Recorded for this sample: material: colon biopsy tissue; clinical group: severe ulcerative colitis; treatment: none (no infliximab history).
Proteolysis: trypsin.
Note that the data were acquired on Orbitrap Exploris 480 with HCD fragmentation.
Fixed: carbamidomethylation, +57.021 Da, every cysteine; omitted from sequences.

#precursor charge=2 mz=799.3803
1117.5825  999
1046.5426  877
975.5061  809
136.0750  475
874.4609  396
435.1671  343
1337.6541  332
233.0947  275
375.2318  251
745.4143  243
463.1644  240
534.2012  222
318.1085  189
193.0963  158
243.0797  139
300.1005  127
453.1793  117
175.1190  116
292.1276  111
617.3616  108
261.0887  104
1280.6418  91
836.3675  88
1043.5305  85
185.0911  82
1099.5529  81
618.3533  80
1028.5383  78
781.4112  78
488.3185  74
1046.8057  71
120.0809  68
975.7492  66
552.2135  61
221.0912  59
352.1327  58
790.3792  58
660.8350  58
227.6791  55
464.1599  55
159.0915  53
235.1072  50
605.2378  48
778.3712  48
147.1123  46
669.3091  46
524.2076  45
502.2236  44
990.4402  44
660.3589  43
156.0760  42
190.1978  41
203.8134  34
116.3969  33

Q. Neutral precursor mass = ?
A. Using (m/z − 1.00728) × 2, the mass is 1596.746 Da.

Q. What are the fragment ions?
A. 175.12 [y1 +R], 375.23 [y3 +SL], 488.32 [y4 +I], 617.36 [y5 +E], 745.41 [y6 +Q], 874.46 [y7 +E], 975.51 [y8 +T], 1046.54 [y9 +A], 1117.58 [y10 +A], 1280.64 [y11 +Y], 1337.65 [y12 +G], 261.09 [b2 +EM], 318.11 [b3 +G], 552.21 [b5 +YA], 1028.54 [y9-H2O], 1099.55 [y10-H2O], 660.84 [y12-NH3²⁺], 243.08 [b2-H2O], 300.10 [b3-H2O], 463.16 [b4-H2O], 534.20 [b5-H2O], 605.24 [b6-H2O], 233.09 [a2], 790.38 [p-H2O²⁺], 193.10 [internal GY-CO], 221.09 [internal GY], 235.11 [internal YA], 292.13 [internal GYA], 352.13 [internal MGY], 136.08 [immonium Y]

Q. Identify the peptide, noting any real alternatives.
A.
* EMGYAATEQEISLR (secure)

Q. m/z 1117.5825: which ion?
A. That's y10 at m/z 1117.5825, in other words the last 10 residues (AATEQEISLR), charge 1+.

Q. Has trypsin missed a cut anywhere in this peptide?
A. No missed sites.

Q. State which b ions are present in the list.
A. b2, b3 and b5.